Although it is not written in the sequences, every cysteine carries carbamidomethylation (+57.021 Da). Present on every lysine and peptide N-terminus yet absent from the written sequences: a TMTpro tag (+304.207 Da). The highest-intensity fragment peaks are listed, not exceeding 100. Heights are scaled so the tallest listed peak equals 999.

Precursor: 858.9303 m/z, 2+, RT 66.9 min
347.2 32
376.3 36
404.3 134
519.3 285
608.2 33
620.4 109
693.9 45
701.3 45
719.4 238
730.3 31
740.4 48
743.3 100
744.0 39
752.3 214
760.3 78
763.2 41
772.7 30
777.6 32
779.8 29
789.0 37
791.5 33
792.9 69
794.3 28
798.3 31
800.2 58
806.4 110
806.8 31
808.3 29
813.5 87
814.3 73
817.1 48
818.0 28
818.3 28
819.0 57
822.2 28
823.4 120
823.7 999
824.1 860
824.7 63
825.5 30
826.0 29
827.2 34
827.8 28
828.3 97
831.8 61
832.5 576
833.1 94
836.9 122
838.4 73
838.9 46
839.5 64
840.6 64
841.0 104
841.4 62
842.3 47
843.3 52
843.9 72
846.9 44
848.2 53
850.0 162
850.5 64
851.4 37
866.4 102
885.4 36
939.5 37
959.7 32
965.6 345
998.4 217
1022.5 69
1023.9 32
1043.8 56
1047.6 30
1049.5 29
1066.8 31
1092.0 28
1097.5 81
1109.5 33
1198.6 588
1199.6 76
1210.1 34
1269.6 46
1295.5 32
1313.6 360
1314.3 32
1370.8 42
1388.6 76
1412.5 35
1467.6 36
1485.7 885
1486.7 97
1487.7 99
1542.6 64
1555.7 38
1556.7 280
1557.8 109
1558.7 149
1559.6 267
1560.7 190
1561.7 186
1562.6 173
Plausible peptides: {"VDTVFVGSCTN(deam)GR": "secure, 99%"}
Elemental formula: C66[13C]7H118N18[15N]2O25S
Calculated monoisotopic mass: 1715.8473 Da
Mass error: -0.7 ppm
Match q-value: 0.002
From protein: 3-isopropylmalate dehydratase large subunit (leuC, A0ABY3WIP8)
Protein positions: 339-351
Residues whose order the peaks leave open: G12-R13
Assigned peaks: 347.2 (y3), 376.3 (a1), 404.3 (b1), 519.3 (b2), 608.2 (y5), 620.4 (b3), 701.3 (b4-H2O), 719.4 (b4), 752.3 (y7), 838.4 (a5), 850.0 (prec-H2O++), 866.4 (b5), 965.6 (b6), 998.4 (y9), 1022.5 (b7), 1097.5 (y10), 1198.6 (y11), 1199.6 (y11 isotope), 1269.6 (b9), 1295.5 (y12-H2O), 1313.6 (y12), 1370.8 (b10), 1467.6 (b11-H2O), 1485.7 (b11), 1486.7 (b11 isotope)

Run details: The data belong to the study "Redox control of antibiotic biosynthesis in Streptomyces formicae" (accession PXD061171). The sample was obtained from Streptomyces formicae. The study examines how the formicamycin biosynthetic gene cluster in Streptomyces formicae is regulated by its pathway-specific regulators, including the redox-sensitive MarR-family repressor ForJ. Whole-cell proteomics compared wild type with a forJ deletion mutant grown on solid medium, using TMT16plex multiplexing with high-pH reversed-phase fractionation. Sample details: material: whole-cell biomass; medium: SFM agar; time: 5 days growth. The protein sample was treated with trypsin for digestion. Setup: Orbitrap Eclipse, CID. Expect fragment mass errors of up to 0.5 m/z.